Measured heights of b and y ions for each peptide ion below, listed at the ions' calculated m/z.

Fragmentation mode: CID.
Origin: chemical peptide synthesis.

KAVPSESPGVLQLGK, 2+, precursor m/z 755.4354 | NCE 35
299.208 16 "b3"
317.218 5 "y3"
427.224 2 "b9 2+"
445.277 2 "y4"
558.361 8 "y5"
597.330 4 "b12 2+"
606.335 23 "y12 2+"
612.335 8 "b6"
653.872 4 "b13 2+"
655.869 20 "y13 2+"
657.429 1 "y6"
682.383 3 "b14 2+"
699.367 8 "b7"
714.451 2 "y7"
811.504 19 "y8"
853.441 1 "b9"
898.536 17 "y9"
952.510 8 "b10"
1027.578 4 "y10"
1065.594 7 "b11"
1114.610 6 "y11"
1193.652 12 "b12"
1211.663 100 "y12"
1306.737 6 "b13"
1310.731 4 "y13"
1363.758 2 "b14"
1381.769 6 "y14"

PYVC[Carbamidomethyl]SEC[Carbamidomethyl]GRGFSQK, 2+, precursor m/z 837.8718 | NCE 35
261.123 21 "b2"
275.171 2 "y2"
360.192 17 "b3"
362.203 13 "y3"
470.227 2 "y8 2+"
509.272 3 "y4"
520.222 11 "b4"
555.229 3 "b9 2+"
566.293 16 "y5"
578.264 4 "y10 2+"
583.740 2 "b10 2+"
607.254 5 "b5"
657.274 5 "b11 2+"
658.280 30 "y11 2+"
700.790 10 "b12 2+"
707.814 100 "y12 2+"
722.394 7 "y6"
736.297 11 "b6"
764.819 35 "b13 2+"
779.416 25 "y7"
789.345 33 "y13 2+"
896.328 5 "b7"
939.447 43 "y8"
1068.489 18 "y9"
1109.450 22 "b9"
1155.521 40 "y10"
1166.472 5 "b10"
1313.540 26 "b11"
1315.552 48 "y11"
1400.572 13 "b12"
1414.620 16 "y12"
1528.631 8 "b13"
1577.683 1 "y13"

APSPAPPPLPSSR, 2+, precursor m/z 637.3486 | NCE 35
256.129 5 "b3"
328.690 2 "y6 2+"
353.182 4 "b4"
377.216 12 "y7 2+"
424.219 15 "b5"
425.743 100 "y8 2+"
446.236 11 "y4"
461.261 3 "y9 2+"
509.788 22 "y10 2+"
521.272 2 "b6"
553.304 16 "y11 2+"
601.830 6 "y12 2+"
618.325 1 "b7"
656.373 8 "y6"
753.425 14 "y7"
828.461 6 "b9"
850.478 64 "y8"
921.515 4 "y9"
1018.568 11 "y10"
1105.600 7 "y11"